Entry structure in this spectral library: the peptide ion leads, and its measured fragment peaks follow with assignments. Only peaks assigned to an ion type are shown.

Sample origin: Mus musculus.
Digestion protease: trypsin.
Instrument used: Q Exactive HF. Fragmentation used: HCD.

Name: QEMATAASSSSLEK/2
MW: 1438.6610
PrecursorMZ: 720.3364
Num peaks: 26
101.072 18 a1
104.053 26 M immonium
129.102 21 y1-H2O
130.086 16 y1-NH3
147.113 31 y1
230.114 32 a2
240.099 29 b2-H2O
241.081 21 b2-NH3
258.109 54 b2
258.141 16 y2-H2O
276.156 15 y2
371.139 15 b3-H2O
372.121 58 b3-NH3
389.148 18 b3
442.174 19 b4-H2O
443.159 15 b4-NH3
544.206 18 b5-NH3
650.333 21 y6
685.299 11 b7-H2O
711.335 100 precursor-H2O(2+)
737.364 57 y7
808.405 71 y8
879.437 73 y9
980.491 70 y10
1051.530 43 y11
1182.573 44 y12
P(correct): 99%

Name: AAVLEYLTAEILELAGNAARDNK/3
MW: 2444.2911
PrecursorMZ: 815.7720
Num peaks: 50
115.087 12 a2
129.102 5 y1-H2O
136.076 6 Y immonium
143.082 33 b2
185.165 20 int. VL-CO
197.128 34 int. LT-H2O
213.160 17 int. VL
215.139 11 int. LT
242.150 100 b3
243.134 20 int. LE
261.156 23 y2
293.113 7 int. EY
302.135 8 int. TAE
314.171 11 int. AEI
327.240 9 a4
342.203 8 int. VLE
355.234 14 b4
371.192 8 int. ELAG
406.198 15 int. LEY
413.242 5 int. AVLE
415.219 11 int. LTAE
456.281 5 a5
484.277 10 b5
532.284 8 y4
603.320 8 y5
647.337 6 b6
674.358 8 y6
692.879 5 y13(2+)
757.400 9 y14(2+)
788.395 7 y7
792.919 17 y15(2+)
828.397 6 y8-NH3
843.444 43 y16(2+)
845.422 39 y8
899.432 7 y9-NH3
899.985 37 y17(2+)
916.459 40 y9
973.009 6 y18-NH3(2+)
981.518 53 y18(2+)
1029.543 28 y10
1037.035 9 y19-H2O(2+)
1037.536 12 y19-H2O(2+) iso1
1046.038 44 y19(2+)
1102.582 31 y20(2+)
1158.587 27 y11
1271.671 29 y12
1384.754 11 y13
1513.806 8 y14
1584.837 5 y15
1685.881 5 y16
P(correct): 99%